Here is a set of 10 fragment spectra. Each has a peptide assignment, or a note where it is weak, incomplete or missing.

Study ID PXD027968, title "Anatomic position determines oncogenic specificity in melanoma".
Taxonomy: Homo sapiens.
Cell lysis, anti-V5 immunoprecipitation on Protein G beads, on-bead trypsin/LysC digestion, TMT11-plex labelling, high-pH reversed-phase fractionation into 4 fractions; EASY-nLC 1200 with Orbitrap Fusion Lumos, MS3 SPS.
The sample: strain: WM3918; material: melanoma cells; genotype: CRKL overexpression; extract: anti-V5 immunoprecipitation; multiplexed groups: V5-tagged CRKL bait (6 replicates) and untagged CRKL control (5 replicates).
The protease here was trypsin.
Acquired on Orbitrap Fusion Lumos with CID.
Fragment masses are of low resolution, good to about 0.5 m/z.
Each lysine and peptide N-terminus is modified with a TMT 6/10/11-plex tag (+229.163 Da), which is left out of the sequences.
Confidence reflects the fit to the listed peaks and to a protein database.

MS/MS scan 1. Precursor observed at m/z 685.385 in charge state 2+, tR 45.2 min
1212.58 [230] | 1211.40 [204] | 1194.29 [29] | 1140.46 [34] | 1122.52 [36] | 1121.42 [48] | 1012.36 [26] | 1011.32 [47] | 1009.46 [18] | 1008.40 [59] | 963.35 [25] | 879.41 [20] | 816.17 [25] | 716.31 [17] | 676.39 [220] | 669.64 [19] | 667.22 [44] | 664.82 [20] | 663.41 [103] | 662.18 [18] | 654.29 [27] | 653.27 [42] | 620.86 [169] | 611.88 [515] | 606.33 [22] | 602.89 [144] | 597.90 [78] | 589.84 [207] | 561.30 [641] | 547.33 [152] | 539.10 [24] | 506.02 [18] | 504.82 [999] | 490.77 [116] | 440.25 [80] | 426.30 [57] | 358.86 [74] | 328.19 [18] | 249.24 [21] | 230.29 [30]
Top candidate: EKYEITE (secure, 99%)
Protein's organism: Homo sapiens
Cleavage: one end was not made by the enzyme
Matched peaks: 358.86 is b1, 504.82 is b4++, 561.30 is b5++, 602.89 is b6-H2O++, 611.88 is b6++, 676.39 is parent-H2O++, 716.31 is b2, 879.41 is b3, 1008.40 is b4, 1009.46 is b4 13C, 1011.32 is y6, 1012.36 is y6 13C, 1121.42 is b5, 1122.52 is b5 13C

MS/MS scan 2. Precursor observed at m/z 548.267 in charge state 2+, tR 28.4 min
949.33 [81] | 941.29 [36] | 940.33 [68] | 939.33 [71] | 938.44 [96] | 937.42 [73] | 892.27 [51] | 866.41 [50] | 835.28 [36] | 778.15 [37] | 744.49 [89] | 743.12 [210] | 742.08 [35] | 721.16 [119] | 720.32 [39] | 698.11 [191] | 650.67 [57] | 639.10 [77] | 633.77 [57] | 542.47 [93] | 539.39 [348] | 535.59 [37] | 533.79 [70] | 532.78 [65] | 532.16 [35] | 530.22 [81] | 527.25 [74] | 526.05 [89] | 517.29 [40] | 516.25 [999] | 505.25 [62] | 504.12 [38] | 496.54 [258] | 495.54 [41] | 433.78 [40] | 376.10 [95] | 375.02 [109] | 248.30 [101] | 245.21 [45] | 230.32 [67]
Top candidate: SSGPYGGGGQ (favoured, 65%)
Matched peaks: 375.02 is y5, 530.22 is a4, 539.39 is parent-H2O++, 721.16 is b5, 778.15 is b6, 835.28 is b7, 892.27 is b8, 949.33 is b9

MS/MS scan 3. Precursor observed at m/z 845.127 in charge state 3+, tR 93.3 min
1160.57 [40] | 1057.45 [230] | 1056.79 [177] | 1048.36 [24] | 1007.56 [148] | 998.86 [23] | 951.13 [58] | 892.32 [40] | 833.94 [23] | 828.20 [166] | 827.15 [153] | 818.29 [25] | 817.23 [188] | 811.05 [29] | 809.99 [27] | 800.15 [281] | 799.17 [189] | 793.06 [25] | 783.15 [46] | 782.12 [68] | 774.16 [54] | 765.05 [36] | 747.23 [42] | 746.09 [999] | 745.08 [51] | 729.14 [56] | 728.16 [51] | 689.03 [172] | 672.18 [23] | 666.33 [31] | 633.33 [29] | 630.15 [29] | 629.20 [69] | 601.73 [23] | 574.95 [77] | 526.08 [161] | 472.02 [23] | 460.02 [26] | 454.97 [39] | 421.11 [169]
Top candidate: AGSALPGFANSPAGSTSVVLVPPAH (probable, 90%)
Protein's organism: Homo sapiens
Cleavage: one end was not made by the enzyme
Matched peaks: 421.11 is y4, 629.20 is b5, 630.15 is b5 13C, 633.33 is y6, 666.33 is y14++, 799.17 is b16-H2O++, 1007.56 is b20++, 1057.45 is b21++

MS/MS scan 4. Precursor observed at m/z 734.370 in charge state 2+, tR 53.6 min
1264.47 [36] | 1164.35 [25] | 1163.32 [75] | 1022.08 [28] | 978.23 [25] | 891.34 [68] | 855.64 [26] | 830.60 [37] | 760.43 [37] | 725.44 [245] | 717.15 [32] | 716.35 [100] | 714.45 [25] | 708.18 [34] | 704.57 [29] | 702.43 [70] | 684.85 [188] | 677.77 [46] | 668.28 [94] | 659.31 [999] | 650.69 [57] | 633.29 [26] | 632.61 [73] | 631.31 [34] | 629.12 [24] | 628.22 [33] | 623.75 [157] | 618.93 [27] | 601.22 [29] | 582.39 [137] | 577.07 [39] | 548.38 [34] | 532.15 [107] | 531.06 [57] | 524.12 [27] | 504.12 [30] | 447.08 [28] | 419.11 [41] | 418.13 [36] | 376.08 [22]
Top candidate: LNTTTMSNATAN (secure, 99%)
Protein's organism: Homo sapiens
Cleavage: one end was not made by the enzyme
Matched peaks: 376.08 is y4, 577.07 is y6, 631.31 is a4, 659.31 is b4, 708.18 is y7, 725.44 is parent-H2O++, 760.43 is b5, 891.34 is b6, 1163.32 is b9, 1164.35 is b9 13C, 1264.47 is b10

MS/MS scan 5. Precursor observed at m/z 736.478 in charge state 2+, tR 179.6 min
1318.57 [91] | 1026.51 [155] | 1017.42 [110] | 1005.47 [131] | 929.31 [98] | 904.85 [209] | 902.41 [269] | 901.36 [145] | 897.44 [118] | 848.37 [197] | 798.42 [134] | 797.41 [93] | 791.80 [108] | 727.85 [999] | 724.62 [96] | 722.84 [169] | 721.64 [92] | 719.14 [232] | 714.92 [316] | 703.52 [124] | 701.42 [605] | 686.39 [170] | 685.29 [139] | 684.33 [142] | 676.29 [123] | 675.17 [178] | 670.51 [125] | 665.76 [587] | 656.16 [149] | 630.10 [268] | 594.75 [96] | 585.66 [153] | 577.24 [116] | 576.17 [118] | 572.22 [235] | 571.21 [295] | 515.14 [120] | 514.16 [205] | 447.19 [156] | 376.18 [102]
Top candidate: LLDLLVEAK (secure, 99%)
Cleavage: one end was not made by the enzyme
Matched peaks: 376.18 is y1, 447.19 is y2, 571.21 is b3, 576.17 is y3, 675.17 is y4, 684.33 is b4, 797.41 is b5, 901.36 is y6

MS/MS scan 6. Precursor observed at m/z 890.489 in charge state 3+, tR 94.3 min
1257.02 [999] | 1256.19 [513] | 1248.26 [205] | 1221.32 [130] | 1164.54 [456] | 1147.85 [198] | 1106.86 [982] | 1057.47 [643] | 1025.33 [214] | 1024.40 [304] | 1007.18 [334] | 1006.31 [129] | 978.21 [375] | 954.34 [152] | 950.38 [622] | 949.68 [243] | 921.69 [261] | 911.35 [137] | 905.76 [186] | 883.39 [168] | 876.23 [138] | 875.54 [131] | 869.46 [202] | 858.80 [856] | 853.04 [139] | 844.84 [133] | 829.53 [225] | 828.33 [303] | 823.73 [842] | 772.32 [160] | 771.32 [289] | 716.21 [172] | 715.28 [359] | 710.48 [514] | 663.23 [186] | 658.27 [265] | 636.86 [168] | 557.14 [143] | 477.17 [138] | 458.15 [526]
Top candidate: LDVTLGPVPEIGGSEAPAPQNK with a sodium ion in place of a proton (+21.982 Da) (unlocalised) (probable, 90%)
Protein's organism: Homo sapiens
Matched peaks: 458.15 is b2, 557.14 is b3, 658.27 is b4, 710.48 is y12++, 715.28 is y4, 716.21 is y4 13C, 771.32 is b5, 772.32 is b5 13C, 823.73 is y14++, 828.33 is b6, 858.80 is b15++, 883.39 is y6, 921.69 is y16++, 950.38 is y17++, 954.34 is y7, 978.21 is b18++, 1006.31 is y18++, 1024.40 is b8, 1025.33 is b8 13C, 1057.47 is y19++, 1106.86 is y20++, 1147.85 is b21++, 1164.54 is y21++

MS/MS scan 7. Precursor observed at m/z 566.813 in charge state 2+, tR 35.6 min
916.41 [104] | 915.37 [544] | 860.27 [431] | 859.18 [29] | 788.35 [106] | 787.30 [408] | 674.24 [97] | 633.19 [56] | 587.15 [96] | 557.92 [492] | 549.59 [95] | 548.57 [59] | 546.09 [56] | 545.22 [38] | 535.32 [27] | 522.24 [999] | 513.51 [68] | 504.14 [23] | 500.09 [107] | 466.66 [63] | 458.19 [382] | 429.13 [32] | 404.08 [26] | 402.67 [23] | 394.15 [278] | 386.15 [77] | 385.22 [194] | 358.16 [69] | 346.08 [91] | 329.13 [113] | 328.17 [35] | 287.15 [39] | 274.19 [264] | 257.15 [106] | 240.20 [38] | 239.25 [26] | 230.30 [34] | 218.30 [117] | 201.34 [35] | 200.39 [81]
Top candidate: QAASSLQQA (secure, 99%)
Protein's organism: Homo sapiens
Cleavage: one end was not made by the enzyme
Matched peaks: 328.17 is y3-H2O, 346.08 is y3, 358.16 is b1, 429.13 is b2, 500.09 is b3, 546.09 is y5, 557.92 is parent-H2O++, 587.15 is b4, 633.19 is y6, 674.24 is b5, 787.30 is b6, 788.35 is b6 13C, 915.37 is b7, 916.41 is b7 13C

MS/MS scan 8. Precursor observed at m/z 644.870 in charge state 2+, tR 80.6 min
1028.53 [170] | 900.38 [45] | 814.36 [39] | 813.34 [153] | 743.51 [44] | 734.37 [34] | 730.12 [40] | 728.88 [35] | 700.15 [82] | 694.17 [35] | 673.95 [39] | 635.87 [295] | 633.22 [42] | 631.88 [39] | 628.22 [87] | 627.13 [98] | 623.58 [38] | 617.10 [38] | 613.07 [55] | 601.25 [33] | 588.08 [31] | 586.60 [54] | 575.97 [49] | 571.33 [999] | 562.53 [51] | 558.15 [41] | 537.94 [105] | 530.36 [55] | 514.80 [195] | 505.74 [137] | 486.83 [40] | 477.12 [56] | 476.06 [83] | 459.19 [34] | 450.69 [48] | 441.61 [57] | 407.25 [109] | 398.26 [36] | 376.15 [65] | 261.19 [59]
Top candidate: VAVNSLSQLE (secure, 99%)
Cleavage: one end was not made by the enzyme
Matched peaks: 261.19 is y2, 459.19 is y4-NH3, 476.06 is y4, 613.07 is b4, 635.87 is parent-H2O++, 700.15 is b5, 813.34 is b6, 814.36 is b6 13C, 900.38 is b7, 1028.53 is b8

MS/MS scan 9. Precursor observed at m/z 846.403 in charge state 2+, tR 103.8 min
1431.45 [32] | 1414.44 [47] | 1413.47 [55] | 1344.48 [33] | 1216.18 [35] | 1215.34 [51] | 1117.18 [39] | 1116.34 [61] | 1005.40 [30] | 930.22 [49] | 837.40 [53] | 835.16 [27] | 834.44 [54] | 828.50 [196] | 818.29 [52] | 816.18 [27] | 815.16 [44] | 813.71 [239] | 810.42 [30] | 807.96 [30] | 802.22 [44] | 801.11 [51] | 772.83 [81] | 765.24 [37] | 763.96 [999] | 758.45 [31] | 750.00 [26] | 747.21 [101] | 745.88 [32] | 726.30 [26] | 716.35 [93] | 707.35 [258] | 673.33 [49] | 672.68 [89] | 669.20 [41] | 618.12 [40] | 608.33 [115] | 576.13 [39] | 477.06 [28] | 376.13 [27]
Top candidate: EYFGGFGEVESIE (probable, 90%)
Protein's organism: Homo sapiens
Cleavage: one end was not made by the enzyme
Matched peaks: 477.06 is y4, 576.13 is y5, 669.20 is b3, 726.30 is b4, 765.24 is b5-H2O, 837.40 is parent-H2O++, 930.22 is b6, 1005.40 is y10-H2O, 1116.34 is b8, 1117.18 is b8 13C, 1215.34 is b9, 1216.18 is b9 13C, 1344.48 is b10, 1413.47 is b11-H2O, 1414.44 is b11-H2O 13C, 1431.45 is b11

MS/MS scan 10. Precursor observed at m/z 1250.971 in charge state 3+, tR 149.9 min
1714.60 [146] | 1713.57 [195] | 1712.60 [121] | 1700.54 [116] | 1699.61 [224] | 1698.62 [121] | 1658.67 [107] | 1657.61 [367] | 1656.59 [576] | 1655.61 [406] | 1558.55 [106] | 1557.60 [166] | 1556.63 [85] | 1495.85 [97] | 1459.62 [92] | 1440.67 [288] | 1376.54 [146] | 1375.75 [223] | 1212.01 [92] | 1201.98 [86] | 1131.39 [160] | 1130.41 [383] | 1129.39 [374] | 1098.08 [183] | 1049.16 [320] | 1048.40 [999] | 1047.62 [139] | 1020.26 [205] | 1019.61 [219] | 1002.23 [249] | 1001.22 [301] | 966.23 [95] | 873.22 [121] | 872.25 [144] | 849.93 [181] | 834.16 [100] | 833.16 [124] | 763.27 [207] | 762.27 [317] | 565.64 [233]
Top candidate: QQDATVEPETEVVGPELPDDLEPQAAPTSTK via the M+1 peak (probable, 85%)
Protein's organism: Homo sapiens
Matched peaks: 762.27 is y5, 833.16 is y6, 849.93 is y14++, 872.25 is b6, 1001.22 is b7, 1019.61 is y17++, 1048.40 is y18++, 1129.39 is y9, 1212.01 is y21++, 1459.62 is b25++, 1556.63 is b12, 1655.61 is b13, 1698.62 is y14, 1712.60 is b14